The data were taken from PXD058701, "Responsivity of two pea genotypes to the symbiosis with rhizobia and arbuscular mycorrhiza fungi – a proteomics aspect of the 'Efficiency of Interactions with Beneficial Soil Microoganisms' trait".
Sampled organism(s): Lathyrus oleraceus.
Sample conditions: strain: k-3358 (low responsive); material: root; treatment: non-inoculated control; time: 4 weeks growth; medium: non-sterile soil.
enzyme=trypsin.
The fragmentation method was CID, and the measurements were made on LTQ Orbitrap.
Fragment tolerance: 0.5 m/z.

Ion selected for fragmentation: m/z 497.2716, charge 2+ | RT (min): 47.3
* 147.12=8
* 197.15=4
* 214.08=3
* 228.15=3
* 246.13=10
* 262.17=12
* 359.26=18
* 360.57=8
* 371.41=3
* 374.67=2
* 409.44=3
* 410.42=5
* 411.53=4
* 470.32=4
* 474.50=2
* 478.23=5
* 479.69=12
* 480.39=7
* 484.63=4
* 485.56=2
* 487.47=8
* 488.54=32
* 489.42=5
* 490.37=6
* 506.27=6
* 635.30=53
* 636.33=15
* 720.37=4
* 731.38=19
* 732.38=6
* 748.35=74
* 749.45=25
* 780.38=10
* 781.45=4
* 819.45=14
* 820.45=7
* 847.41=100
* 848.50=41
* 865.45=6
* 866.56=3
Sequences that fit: {"GRYEEIVK": "99%"}
Molecular formula: C44H72N12O14; Calculated monoisotopic mass: 992.5291 Da; Matched intensity: 82%; Cleavages seen: 5 of 7; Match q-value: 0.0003; Order taken from the database: G1-R2, Y3-E4
Fragment ions:
- 147.12: y1
- 197.15: b2-17
- 214.08: b2
- 228.15: y2-18
- 246.13: y2
- 359.26: y3
- 470.32: y4-18
- 478.23: a4
- 488.54: p-18^2
- 506.27: b4
- 635.30: b5
- 636.33: b5 13C
- 720.37: a6
- 731.38: b6-17
- 732.38: b6-17 13C
- 748.35: b6
- 749.45: b6 13C
- 780.38: y6
- 781.45: y6 13C
- 819.45: a7
- 847.41: b7
- 848.50: b7 13C